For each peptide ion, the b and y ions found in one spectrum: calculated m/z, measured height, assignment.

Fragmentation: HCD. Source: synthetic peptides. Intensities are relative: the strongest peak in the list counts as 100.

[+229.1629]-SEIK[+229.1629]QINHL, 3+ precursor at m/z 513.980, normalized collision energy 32
269.1608 20 y_2
383.2037 5 y_3
446.2448 5 b_2
458.7970 14 b_4^2
522.8263 31 b_5^2
579.3683 29 b_6^2
636.3898 100 b_7^2
704.9193 5 b_8^2

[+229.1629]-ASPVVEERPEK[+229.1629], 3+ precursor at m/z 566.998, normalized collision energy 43
301.2073 51 b_1
301.6892 19 y_3^2
376.2757 59 y_1
379.7397 23 y_4^2
388.2393 74 b_2
444.2610 55 y_5^2
485.2921 6 b_3
505.3183 17 y_2
508.7823 2 y_6^2
549.3113 12 b_8^2
558.3165 5 y_7^2
584.3605 73 b_4
602.3711 100 y_3
607.8508 3 y_8^2
656.3771 19 y_9^2
683.4290 28 b_5
699.8931 13 y_10^2
812.4716 17 b_6
887.5148 3 y_5
941.5141 8 b_7
1016.5574 5 y_6
1115.6259 2 y_7
1311.7469 4 y_9

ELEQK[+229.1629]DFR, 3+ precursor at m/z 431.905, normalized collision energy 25
175.1190 23 y_1
219.1108 2 y_3^2
243.1339 5 b_2
322.1874 77 y_2
397.7397 55 y_4^2
429.2502 2 b_5^2
437.2143 45 y_3
461.7690 74 y_5^2
526.2903 100 y_6^2
560.2978 2 b_7^2
582.8323 9 y_7^2

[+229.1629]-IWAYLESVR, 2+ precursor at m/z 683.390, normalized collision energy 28
175.1190 46 y_1
274.1874 4 y_2
343.2543 100 b_1
361.2194 48 y_3
490.2620 5 y_4
529.3336 15 b_2
600.3707 17 b_3
603.3461 6 y_5
763.4340 21 b_4
766.4094 12 y_6
837.4465 19 y_7
876.5181 13 b_5
1005.5607 27 b_6
1023.5258 54 y_8
1092.5928 8 b_7